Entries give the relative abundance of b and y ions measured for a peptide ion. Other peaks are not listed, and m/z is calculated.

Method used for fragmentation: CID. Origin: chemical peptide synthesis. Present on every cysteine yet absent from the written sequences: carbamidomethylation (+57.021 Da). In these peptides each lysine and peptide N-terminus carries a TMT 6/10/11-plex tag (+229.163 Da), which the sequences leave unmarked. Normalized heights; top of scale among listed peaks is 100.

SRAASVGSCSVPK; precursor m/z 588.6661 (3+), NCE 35
mz 237.155 abund 8 b2²⁺
mz 272.674 abund 2 b3²⁺
mz 317.202 abund 2 b1
mz 351.708 abund 2 b5²⁺
mz 376.276 abund 10 y1
mz 401.243 abund 3 b6²⁺
mz 429.753 abund 4 b7²⁺
mz 473.303 abund 100 b2
mz 482.260 abund 4 y7²⁺
mz 531.794 abund 4 y8²⁺
mz 544.340 abund 9 b3
mz 553.285 abund 31 b9²⁺
mz 572.397 abund 14 y3
mz 575.310 abund 4 y9²⁺
mz 596.801 abund 39 b10²⁺
mz 646.335 abund 69 b11²⁺
mz 659.429 abund 7 y4
mz 694.861 abund 4 b12²⁺
mz 702.410 abund 3 b5
mz 801.478 abund 2 b6
mz 819.460 abund 3 y5
mz 858.500 abund 2 b7
mz 906.492 abund 1 y6
mz 945.531 abund 2 b8
mz 963.513 abund 1 y7
mz 1192.594 abund 2 b10
mz 1291.688 abund 3 y11

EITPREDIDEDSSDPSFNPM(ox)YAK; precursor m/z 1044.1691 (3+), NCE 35
mz 359.213 abund 1 b1
mz 376.276 abund 3 y1
mz 427.736 abund 2 y5²⁺
mz 447.313 abund 2 y2
mz 535.788 abund 7 b7²⁺
mz 573.345 abund 1 b3
mz 592.330 abund 1 b8²⁺
mz 610.376 abund 2 y3
mz 650.334 abund 18 y9²⁺
mz 714.364 abund 5 b10²⁺
mz 771.878 abund 24 b11²⁺
mz 815.394 abund 1 b12²⁺
mz 854.464 abund 7 y5
mz 858.910 abund 1 b13²⁺
mz 916.423 abund 100 b14²⁺
mz 955.541 abund 3 b6
mz 964.950 abund 2 b15²⁺
mz 968.507 abund 3 y6
mz 1008.466 abund 8 b16²⁺
mz 1070.568 abund 1 b7
mz 1082.000 abund 2 b17²⁺
mz 1139.021 abund 11 b18²⁺
mz 1298.679 abund 2 b9
mz 1299.661 abund 30 y9
mz 1342.597 abund 1 b21²⁺
mz 1378.116 abund 1 b22²⁺
mz 1588.751 abund 5 y12
mz 1831.839 abund 3 b14
mz 1832.821 abund 5 y14

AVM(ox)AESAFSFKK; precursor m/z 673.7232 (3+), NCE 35
mz 301.207 abund 32 b1
mz 367.270 abund 8 y2²⁺
mz 376.276 abund 40 y1
mz 400.276 abund 32 b2
mz 440.805 abund 22 y3²⁺
mz 484.321 abund 50 y4²⁺
mz 547.311 abund 12 b3
mz 557.855 abund 34 y5²⁺
mz 593.373 abund 28 y6²⁺
mz 618.348 abund 8 b4
mz 636.889 abund 100 y7²⁺
mz 701.411 abund 22 y8²⁺
mz 733.534 abund 16 y2
mz 736.929 abund 30 y9²⁺
mz 747.391 abund 22 b5
mz 810.447 abund 34 y10²⁺
mz 822.447 abund 38 b11²⁺
mz 834.423 abund 6 b6
mz 859.981 abund 48 y11²⁺
mz 880.602 abund 16 y3
mz 905.460 abund 12 b7
mz 967.634 abund 22 y4
mz 1052.528 abund 10 b8
mz 1114.703 abund 6 y5
mz 1139.560 abund 4 b9
mz 1185.740 abund 4 y6
mz 1272.772 abund 4 y7

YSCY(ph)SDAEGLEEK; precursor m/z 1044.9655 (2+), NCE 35
mz 376.276 abund 9 y1
mz 393.234 abund 8 b1
mz 480.266 abund 4 b2
mz 505.318 abund 10 y2
mz 634.361 abund 8 y3
mz 640.296 abund 3 b3
mz 747.445 abund 3 y4
mz 804.466 abund 30 y5
mz 805.336 abund 8 y11²⁺
mz 883.326 abund 3 b4
mz 933.509 abund 7 y6
mz 970.358 abund 3 b5
mz 1004.546 abund 100 y7
mz 1085.385 abund 39 b6
mz 1119.573 abund 4 y8
mz 1156.422 abund 5 b7
mz 1206.605 abund 7 y9
mz 1285.465 abund 16 b8
mz 1342.486 abund 3 b9
mz 1449.635 abund 2 y10
mz 1455.570 abund 5 b10
mz 1584.613 abund 7 b11
mz 1609.665 abund 2 y11
mz 1696.698 abund 9 y12
mz 1713.655 abund 7 b12

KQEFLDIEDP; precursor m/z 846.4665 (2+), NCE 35
mz 552.845 abund 2 b5²⁺
mz 587.428 abund 1 b1
mz 610.358 abund 24 b6²⁺
mz 666.900 abund 7 b7²⁺
mz 715.487 abund 2 b2
mz 731.421 abund 11 b8²⁺
mz 788.935 abund 100 b9²⁺
mz 1219.709 abund 1 b6

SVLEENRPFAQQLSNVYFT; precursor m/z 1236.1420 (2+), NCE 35
mz 416.271 abund 3 b2
mz 529.266 abund 5 y4
mz 658.397 abund 11 b4
mz 686.875 abund 2 b10²⁺
mz 787.440 abund 9 b5
mz 814.933 abund 8 b12²⁺
mz 871.475 abund 14 b13²⁺
mz 901.483 abund 3 b6
mz 907.447 abund 1 y15²⁺
mz 914.991 abund 8 b14²⁺
mz 972.013 abund 62 b15²⁺
mz 1021.547 abund 96 b16²⁺
mz 1028.510 abund 2 y17²⁺
mz 1057.584 abund 14 b7
mz 1078.045 abund 2 y18²⁺
mz 1099.542 abund 1 y9
mz 1103.079 abund 100 b17²⁺
mz 1154.637 abund 4 b8
mz 1170.579 abund 4 y10
mz 1176.613 abund 93 b18²⁺
mz 1301.705 abund 4 b9
mz 1372.742 abund 5 b10
mz 1414.700 abund 5 y12
mz 1500.801 abund 7 b11
mz 1570.801 abund 4 y13
mz 1628.859 abund 7 b12
mz 1684.844 abund 10 y14
mz 1741.943 abund 9 b13
mz 1813.887 abund 6 y15
mz 1828.975 abund 2 b14
mz 1942.929 abund 8 y16

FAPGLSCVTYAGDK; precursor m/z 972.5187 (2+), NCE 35
mz 376.276 abund 65 y1
mz 377.239 abund 46 b1
mz 448.276 abund 70 b2
mz 491.303 abund 4 y2
mz 545.328 abund 2 b3
mz 548.324 abund 27 y3
mz 602.350 abund 11 b4
mz 615.305 abund 1 y9²⁺
mz 619.361 abund 31 y4
mz 700.358 abund 2 y11²⁺
mz 715.434 abund 21 b5
mz 748.884 abund 26 y12²⁺
mz 782.425 abund 27 y5
mz 802.466 abund 10 b6
mz 883.472 abund 41 y6
mz 962.497 abund 8 b7
mz 982.541 abund 10 y7
mz 1061.565 abund 17 b8
mz 1142.571 abund 17 y8
mz 1162.613 abund 16 b9
mz 1229.603 abund 32 y9
mz 1325.676 abund 11 b10
mz 1342.687 abund 8 y10
mz 1396.713 abund 16 b11
mz 1399.709 abund 10 y11
mz 1453.735 abund 4 b12
mz 1496.762 abund 100 y12
mz 1567.799 abund 22 y13
mz 1568.762 abund 61 b13